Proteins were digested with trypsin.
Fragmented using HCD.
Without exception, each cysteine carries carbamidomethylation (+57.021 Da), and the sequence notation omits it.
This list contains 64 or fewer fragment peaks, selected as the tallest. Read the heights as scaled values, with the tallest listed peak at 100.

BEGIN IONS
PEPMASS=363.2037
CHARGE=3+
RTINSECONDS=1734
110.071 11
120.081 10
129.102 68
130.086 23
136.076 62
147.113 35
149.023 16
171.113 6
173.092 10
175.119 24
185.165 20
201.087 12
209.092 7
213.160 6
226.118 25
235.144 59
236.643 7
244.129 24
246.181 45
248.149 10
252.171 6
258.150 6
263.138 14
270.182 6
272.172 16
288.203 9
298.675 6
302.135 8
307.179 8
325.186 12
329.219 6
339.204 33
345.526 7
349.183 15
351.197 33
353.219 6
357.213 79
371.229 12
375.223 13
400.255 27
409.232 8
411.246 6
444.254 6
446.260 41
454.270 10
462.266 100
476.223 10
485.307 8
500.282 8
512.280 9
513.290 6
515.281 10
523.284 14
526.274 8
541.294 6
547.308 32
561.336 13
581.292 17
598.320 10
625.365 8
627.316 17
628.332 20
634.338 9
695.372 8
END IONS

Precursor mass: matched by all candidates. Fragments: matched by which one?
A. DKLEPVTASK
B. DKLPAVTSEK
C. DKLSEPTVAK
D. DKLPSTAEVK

The answer is D, DKLPSTAEVK. Looking at matched b and y ions, we get 3 for A, 5 for B, 3 for C and 10 for D.

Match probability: 0.99
Peak labels:
357.213	b(3)
129.102	y(1)-H2O
246.181	y(2)
446.260	y(4)
147.113	y(1)
339.204	b(3)-H2O
547.308	y(5)
226.118	b(2)-H2O
244.129	b(2)
130.086	y(1)-NH3
523.284	b(5)-H2O
375.223	y(3)
454.270	b(4)
634.338	y(6)
302.135	TAE internal
695.372	b(7)-H2O
329.219	a(3)
541.294	b(5)